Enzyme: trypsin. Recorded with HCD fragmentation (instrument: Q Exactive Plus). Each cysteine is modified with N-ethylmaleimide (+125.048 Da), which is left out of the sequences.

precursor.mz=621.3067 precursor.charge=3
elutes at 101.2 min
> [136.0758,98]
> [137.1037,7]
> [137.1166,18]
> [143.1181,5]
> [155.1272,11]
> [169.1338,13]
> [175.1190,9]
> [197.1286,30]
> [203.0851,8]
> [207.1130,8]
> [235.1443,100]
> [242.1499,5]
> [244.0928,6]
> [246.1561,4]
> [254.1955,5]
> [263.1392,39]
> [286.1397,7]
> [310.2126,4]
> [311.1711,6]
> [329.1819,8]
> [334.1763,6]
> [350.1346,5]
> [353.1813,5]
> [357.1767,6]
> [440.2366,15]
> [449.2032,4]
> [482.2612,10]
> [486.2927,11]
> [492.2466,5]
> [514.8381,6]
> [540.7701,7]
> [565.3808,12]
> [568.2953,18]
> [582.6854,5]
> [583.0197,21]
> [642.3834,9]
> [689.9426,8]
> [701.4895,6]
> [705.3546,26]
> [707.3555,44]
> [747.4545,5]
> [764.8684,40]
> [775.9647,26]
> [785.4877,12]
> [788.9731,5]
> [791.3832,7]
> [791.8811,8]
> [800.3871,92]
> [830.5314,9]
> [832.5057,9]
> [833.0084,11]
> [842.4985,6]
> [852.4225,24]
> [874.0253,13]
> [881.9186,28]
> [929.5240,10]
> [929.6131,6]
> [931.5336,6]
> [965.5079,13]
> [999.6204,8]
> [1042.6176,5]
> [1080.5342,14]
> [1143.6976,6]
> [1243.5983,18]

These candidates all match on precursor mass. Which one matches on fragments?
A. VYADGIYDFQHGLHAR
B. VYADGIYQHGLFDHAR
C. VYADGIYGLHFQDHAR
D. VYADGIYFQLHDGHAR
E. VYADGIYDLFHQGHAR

E, sequence VYADGIYDLFHQGHAR.

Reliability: near certain, 99%
Assigned peaks:
136.0758  Imm-Y
175.1190  y1
235.1443  a2
244.0928  internal-ADG
246.1561  y2
263.1392  b2
286.1397  internal-DGI
334.1763  b3
350.1346  internal-YAD
353.1813  y6²⁺
357.1767  internal-ADGI
440.2366  y4
449.2032  b4
540.7701  y9²⁺
568.2953  y5
705.3546  y6
707.3555  y12²⁺
764.8684  y13²⁺
791.3832  y14-H2O²⁺
791.8811  y14-NH3²⁺
800.3871  y14²⁺
852.4225  y7
881.9186  y15²⁺
965.5079  y8
1080.5342  y9
1243.5983  y10